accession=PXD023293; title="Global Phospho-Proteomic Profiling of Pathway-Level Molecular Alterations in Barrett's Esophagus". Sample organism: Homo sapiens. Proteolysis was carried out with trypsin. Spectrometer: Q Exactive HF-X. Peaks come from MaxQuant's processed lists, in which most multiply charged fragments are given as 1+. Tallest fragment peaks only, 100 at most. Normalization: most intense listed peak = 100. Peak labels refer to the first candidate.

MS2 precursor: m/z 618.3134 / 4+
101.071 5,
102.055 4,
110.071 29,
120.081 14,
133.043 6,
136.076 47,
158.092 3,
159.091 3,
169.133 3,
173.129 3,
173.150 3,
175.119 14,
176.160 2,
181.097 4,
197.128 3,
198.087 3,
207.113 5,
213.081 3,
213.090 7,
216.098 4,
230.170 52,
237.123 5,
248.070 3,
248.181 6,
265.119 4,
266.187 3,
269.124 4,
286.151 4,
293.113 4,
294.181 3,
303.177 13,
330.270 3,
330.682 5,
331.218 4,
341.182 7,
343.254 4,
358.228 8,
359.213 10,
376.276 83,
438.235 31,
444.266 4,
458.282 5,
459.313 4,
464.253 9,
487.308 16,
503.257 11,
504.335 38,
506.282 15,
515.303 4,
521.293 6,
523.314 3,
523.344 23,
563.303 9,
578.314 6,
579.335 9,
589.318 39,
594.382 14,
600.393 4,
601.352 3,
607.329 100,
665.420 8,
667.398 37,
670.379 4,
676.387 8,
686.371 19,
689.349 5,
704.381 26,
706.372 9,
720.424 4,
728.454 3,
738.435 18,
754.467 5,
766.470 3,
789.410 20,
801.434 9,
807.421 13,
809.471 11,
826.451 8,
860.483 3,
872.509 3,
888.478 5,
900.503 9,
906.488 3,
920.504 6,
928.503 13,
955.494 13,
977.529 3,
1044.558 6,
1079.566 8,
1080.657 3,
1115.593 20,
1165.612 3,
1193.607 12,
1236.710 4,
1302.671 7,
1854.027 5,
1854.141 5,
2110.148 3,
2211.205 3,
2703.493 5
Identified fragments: 376.276 y1 +K[TMT6plex] | 523.344 y2 +F | 594.382 y3 +A | 665.420 y4 +A | 766.470 y5 +T | 358.228 b1 +[TMT6plex]-Q | 521.293 b2 +Y | 578.314 b3 +G | 706.372 b4 +Q | 807.421 b5 +T | 906.488 b6 +V | 977.529 b7 +A | 689.349 b4-17 | 789.410 b5-18 | 888.478 b6-18 | 101.071 imm Q | 102.055 imm E | 120.081 imm F | 133.043 imm C(cam) | 136.076 imm Y | 230.170 intact tag
Putative peptide: [TMT6plex]-QYGQTVATYESC[Carbamidomethyl]STAAFK[TMT6plex]
Probability correct: 99%
Molecular formula: C103[13C]8H170N24[15N]2O35S
Precursor mass error: -0.3 ppm
Matched intensity: 31%
Backbone bonds with an ion: 12 of 17
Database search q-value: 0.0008
Organism: Homo sapiens
Measured neutral mass: 2469.224 Da